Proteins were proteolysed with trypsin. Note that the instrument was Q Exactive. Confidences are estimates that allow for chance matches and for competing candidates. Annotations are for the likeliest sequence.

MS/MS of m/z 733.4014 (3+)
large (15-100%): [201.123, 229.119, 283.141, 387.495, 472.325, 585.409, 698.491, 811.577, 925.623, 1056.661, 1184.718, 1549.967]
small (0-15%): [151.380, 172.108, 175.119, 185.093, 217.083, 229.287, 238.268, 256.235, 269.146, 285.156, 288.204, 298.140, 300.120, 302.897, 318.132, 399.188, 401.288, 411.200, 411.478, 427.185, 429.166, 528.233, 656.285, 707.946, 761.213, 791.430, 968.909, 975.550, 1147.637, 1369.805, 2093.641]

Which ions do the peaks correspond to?
175.119 -> y1 +R | 288.204 -> y2 +L | 401.288 -> y3 +L | 472.325 -> y4 +A | 585.409 -> y5 +L | 698.491 -> y6 +L | 811.577 -> y7 +L | 925.623 -> y8 +N | 1056.661 -> y9 +M | 1184.718 -> y10 +Q | 1369.805 -> y12 +GQ | 229.119 -> b2 +VE | 427.185 -> b4-H2O | 528.233 -> b5-H2O | 201.123 -> a2 | 185.093 -> int SP | 217.083 -> int TD | 283.141 -> int PGQ | 300.120 -> int TDT-H2O | 318.132 -> int TDT | 411.200 -> int PGQQ | 656.285 -> int PGQQMN

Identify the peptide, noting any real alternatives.
VETDTVSPGQQMNLLLALLR (confidence 99%)

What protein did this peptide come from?
Tetratricopeptide repeat protein (FUT82_15070, A0A0B7GWD4, Treponema phagedenis), residues 652 to 671.